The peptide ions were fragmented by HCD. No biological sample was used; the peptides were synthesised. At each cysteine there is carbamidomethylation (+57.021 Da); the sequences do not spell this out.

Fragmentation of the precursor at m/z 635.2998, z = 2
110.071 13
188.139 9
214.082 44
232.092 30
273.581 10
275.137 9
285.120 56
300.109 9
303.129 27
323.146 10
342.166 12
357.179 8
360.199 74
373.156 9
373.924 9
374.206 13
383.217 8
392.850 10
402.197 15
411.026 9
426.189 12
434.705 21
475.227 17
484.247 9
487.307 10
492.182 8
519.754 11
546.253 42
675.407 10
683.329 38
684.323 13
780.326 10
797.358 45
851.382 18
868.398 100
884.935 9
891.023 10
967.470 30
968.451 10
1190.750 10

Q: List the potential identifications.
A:
#1 SGSAVANHADQGR, almost certain, 99%

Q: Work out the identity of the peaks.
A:
110.071 → imm(H)
214.082 → b3-H2O
232.092 → b3
275.137 → a4
285.120 → b4-H2O
303.129 → b4
323.146 → internal-ANH
342.166 → y6(2+)
360.199 → y3
374.206 → a5
402.197 → b5
426.189 → y8-NH3(2+)
434.705 → y8(2+)
475.227 → y4
484.247 → y9(2+)
519.754 → y10(2+)
546.253 → y5
683.329 → y6
780.326 → y7-NH3
797.358 → y7
851.382 → y8-NH3
868.398 → y8
967.470 → y9

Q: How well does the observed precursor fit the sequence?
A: Taking 635.3002 as the calculated m/z, the error equals -0.6 ppm.